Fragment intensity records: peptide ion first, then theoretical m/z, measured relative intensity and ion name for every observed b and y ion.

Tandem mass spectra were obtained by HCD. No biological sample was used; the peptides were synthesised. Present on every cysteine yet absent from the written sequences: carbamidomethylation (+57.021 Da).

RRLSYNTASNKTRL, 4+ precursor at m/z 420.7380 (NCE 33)
	157.1084: 0.020 b2++
	213.6504: 0.020 b3++
	257.1664: 0.060 b4++
	259.1765: 0.040 y4++
	288.2030: 0.090 y2
	297.5067: 0.030 y8+++
	297.8314: 0.020 b7+++
	316.1979: 0.060 y5++
	338.6981: 0.290 b5++
	350.5211: 0.020 b9+++
	359.7140: 0.080 y6++
	389.2507: 0.700 y3
	395.2325: 0.030 y7++
	395.7196: 0.940 b6++
	431.2337: 0.020 b11+++
	445.7563: 0.150 y8++
	446.2434: 1.000 b7++
	481.7620: 0.430 b8++
	502.7778: 0.070 y9++
	517.3456: 0.310 y4
	525.2780: 0.300 b9++
	582.2994: 0.210 b10++
	631.3886: 0.230 y5
	676.3889: 0.020 b5
	684.3675: 0.030 y12++
	718.4206: 0.330 y6
	789.4577: 0.050 y7

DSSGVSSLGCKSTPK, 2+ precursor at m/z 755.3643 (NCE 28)
	147.1128: 0.020 y1
	203.0663: 0.060 b2
	244.1656: 0.560 y2
	290.0983: 0.020 b3
	345.2133: 0.090 y3
	347.1198: 0.290 b4
	432.2453: 0.100 y4
	446.1881: 0.240 b5
	489.2579: 0.020 y9++
	532.7739: 0.240 y10++
	533.2202: 0.040 b6
	560.3402: 0.050 y5
	582.3081: 0.100 y11++
	610.8188: 0.220 y12++
	620.2522: 0.040 b7
	654.3348: 0.360 y13++
	697.8508: 0.350 y14++
	720.3709: 0.070 y6
	733.3363: 0.130 b8
	777.3923: 0.540 y7
	790.3577: 0.020 b9
	890.4764: 0.190 y8
	950.3884: 0.030 b10
	977.5084: 0.330 y9
	1064.5405: 1.000 y10
	1078.4834: 0.030 b11
	1163.6089: 0.070 y11
	1165.5154: 0.080 b12
	1220.6304: 0.070 y12
	1266.5631: 0.280 b13
	1307.6624: 0.020 y13

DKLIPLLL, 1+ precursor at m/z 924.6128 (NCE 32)
	244.1292: 0.210 b2
	245.1860: 0.220 y2
	357.2133: 0.470 b3
	358.2700: 0.040 y3
	455.3228: 1.000 y4
	470.2973: 0.560 b4
	567.3501: 0.120 b5
	568.4069: 0.100 y5
	680.4341: 0.190 b6
	793.5182: 0.180 b7

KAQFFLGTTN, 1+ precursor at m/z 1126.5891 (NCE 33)
	200.1394: 0.340 b2
	234.1084: 0.290 y2
	328.1979: 0.930 b3
	335.1561: 0.090 y3
	392.1776: 0.110 y4
	475.2664: 1.000 b4
	505.2617: 0.130 y5
	622.3348: 0.970 b5
	652.3301: 0.150 y6
	735.4188: 0.980 b6
	792.4403: 0.280 b7

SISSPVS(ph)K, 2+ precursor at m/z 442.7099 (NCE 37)
	147.1128: 0.480 y1
	201.1234: 1.000 b2
	288.1554: 0.070 b3
	314.1112: 0.200 y2
	510.2323: 0.300 y4
	684.2964: 0.190 y6

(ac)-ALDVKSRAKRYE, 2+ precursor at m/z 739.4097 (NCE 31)
	227.1390: 0.070 b2
	311.1237: 0.020 y2
	342.1660: 0.150 b3
	441.2344: 0.030 b4
	455.2487: 0.020 y7++
	467.2249: 0.040 y3
	506.3009: 0.020 b9++
	519.2961: 0.040 y8++
	568.8304: 1.000 y9++
	569.3293: 0.340 b5
	584.3515: 0.230 b10++
	595.3198: 0.020 y4
	626.3439: 0.040 y10++
	665.8831: 0.100 b11++
	666.3569: 0.160 y5
	812.4625: 0.040 b7
	883.4996: 0.020 b8
	909.4901: 0.020 y7
	1011.5945: 0.040 b9